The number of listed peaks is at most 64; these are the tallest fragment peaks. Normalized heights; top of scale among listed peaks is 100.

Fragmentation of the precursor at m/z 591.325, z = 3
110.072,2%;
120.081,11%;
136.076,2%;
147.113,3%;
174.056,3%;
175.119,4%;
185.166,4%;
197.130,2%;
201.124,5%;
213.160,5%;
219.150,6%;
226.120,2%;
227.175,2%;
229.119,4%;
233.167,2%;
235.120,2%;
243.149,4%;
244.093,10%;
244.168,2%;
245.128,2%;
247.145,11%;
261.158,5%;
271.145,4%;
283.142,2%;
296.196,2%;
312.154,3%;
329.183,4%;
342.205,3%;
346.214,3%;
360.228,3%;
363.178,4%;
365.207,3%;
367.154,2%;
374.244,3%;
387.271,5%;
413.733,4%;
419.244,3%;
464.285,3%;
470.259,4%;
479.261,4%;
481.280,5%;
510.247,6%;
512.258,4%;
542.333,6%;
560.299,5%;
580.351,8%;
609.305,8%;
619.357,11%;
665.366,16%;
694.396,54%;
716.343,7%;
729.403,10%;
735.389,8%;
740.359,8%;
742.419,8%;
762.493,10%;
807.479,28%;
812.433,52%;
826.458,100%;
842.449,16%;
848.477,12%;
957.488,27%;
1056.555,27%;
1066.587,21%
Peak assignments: imm H (110.07), imm F (120.08), y1 (147.11), y2-NH3 (201.12), b3 (244.09), internal-DLL (342.21), internal-VFV (346.21), internal-LVF (360.23), internal-PHQ (363.18), y6++ (365.21), y7++ (413.73), y4 (464.29), b5 (470.26), y8++ (479.26), internal-PHQF (510.25), internal-HQFV (512.26), y6 (729.40), y7 (826.46), y8 (957.49), y9 (1056.56)
Potential peptides:
#1 GADLLVFVMPHQFVAK | 0.99
PTMs: none | Molecular formula: C84H130N20O20S | Theoretical neutral mass: 1770.9491 Da | Cleavages seen: 8 of 15 | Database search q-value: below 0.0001 | Precursor neutral mass: 1770.953 Da

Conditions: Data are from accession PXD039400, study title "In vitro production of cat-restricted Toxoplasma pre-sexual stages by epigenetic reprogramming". The study covers Homo sapiens and Toxoplasma gondii RH. Sample details: strain: RH AP2XII-1 mAID / AP2XI-2 mAID; material: infected human foreskin fibroblast cells; genotype: AP2XII-1 and AP2XI-2 conditional double knockdown (auxin-inducible degron); treatment: indole-3-acetic acid (AP2 depletion); time: 48 h; medium: DMEM with 10% fetal bovine serum. Digestion of the proteins employed trypsin. Tandem mass spectra were obtained on Q Exactive HF.